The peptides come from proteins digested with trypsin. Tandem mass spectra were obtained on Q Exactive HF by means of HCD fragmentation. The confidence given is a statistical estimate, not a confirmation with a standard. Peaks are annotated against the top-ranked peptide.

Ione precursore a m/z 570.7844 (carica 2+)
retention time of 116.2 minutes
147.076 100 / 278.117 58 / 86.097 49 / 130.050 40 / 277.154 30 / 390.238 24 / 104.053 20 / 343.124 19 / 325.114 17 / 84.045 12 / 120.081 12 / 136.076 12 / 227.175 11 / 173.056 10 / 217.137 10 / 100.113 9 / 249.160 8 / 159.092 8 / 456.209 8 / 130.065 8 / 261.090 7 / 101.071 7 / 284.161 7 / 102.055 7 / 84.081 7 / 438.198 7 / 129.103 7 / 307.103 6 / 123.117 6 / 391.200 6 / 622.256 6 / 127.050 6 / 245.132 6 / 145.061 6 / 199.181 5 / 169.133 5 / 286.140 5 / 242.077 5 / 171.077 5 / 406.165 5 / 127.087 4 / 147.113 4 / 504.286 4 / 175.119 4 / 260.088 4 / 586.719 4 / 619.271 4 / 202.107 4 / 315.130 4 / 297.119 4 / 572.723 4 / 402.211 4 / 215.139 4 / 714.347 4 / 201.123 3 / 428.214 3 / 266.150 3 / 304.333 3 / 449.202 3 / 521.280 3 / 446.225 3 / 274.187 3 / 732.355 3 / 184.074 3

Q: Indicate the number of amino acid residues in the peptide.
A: Peptide length = 10 residues.

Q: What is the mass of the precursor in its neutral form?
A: It is 1139.554 Da, since (m/z − 1.00728) × 2 gives that value.

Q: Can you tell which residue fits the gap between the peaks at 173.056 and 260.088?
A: The residue mass of serine (S) is 87.032, which matches the gap of 87.032.

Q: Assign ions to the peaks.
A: imm(Q-NH3) = 84.045; imm(L/I) = 86.097; imm(Q) = 101.071; imm(M) = 104.053; y1-NH3+ = 130.050; imm(Y) = 136.076; a2+ = 145.061; y1+ = 147.076; b2+ = 173.056; LL-CO internal = 199.181; TI internal = 215.139; LM-CO internal = 217.137; LL internal = 227.175; b3-H2O+ = 242.077; LM internal = 245.132; IY-CO internal = 249.160; b3+ = 260.088; y2-NH3+ = 261.090; IY internal = 277.154; y2+ = 278.117; b4-H2O+ = 343.124; IYL internal = 390.238; y3+ = 391.200; b5-H2O+ = 456.209; y4+ = 504.286; YLLM internal = 521.280; b6-H2O+ = 619.271; b7-H2O+ = 732.355

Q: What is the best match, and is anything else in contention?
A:
1. GDSTIYLLMQ, almost certain, 99%